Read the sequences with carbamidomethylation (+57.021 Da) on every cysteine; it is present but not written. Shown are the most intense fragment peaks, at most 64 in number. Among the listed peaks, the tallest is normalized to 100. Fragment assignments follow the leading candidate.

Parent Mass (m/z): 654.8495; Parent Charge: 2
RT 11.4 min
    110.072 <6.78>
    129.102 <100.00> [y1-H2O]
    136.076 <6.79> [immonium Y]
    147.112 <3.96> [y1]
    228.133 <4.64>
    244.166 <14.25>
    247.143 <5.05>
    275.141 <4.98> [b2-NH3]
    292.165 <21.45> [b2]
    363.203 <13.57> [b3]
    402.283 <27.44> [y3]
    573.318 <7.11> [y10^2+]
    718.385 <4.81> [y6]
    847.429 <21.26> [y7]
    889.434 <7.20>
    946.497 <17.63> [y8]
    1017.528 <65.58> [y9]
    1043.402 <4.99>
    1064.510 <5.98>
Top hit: YKAVENSDVRK
How sure: very strong, 99%
Elemental formula: C56H93N17O19
Error: +0.8 ppm
Explained intensity: 86%
Backbone bonds with an ion: 7 of 10
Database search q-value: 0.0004
Protein's organism: Dreissena polymorpha

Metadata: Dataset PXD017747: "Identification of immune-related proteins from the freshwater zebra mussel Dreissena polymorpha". Sample species: Dreissena polymorpha. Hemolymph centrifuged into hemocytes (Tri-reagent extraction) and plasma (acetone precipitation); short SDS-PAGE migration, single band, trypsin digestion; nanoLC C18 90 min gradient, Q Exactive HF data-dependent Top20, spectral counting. Digestion enzyme: trypsin. Instrument | Q Exactive HF.